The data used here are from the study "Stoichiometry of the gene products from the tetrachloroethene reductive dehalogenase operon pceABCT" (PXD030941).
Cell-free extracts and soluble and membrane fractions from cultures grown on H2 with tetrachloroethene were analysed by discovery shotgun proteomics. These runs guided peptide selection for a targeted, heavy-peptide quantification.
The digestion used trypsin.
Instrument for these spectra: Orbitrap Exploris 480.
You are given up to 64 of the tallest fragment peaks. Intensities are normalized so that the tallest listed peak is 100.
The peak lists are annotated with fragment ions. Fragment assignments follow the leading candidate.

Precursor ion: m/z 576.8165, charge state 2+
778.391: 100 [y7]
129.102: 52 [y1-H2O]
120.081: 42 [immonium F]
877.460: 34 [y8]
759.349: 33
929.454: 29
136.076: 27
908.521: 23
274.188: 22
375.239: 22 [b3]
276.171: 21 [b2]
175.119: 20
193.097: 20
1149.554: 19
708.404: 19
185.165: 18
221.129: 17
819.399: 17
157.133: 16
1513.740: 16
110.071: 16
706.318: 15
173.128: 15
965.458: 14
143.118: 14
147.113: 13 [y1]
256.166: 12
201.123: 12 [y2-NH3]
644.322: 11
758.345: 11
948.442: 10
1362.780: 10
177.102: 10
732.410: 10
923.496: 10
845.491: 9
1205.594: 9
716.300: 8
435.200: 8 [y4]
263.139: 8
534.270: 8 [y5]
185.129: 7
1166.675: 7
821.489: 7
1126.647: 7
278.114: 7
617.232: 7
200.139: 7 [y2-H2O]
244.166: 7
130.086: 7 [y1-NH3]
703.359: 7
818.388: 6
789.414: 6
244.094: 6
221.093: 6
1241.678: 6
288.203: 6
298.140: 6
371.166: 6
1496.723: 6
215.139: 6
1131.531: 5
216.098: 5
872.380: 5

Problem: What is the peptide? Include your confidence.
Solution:
- FKVPFVC(+57.02)GAK 98%

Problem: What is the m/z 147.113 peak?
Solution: Ion y1 is the peak at m/z 147.113: the last residue (K), charge 1+.

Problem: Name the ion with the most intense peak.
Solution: mz=778.391; ion=y7; description=the last 7 residues (PFVCGAK), charge 1+

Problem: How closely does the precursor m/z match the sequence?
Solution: Compared with the calculated m/z (576.8153), the error amounts to +2.0 ppm.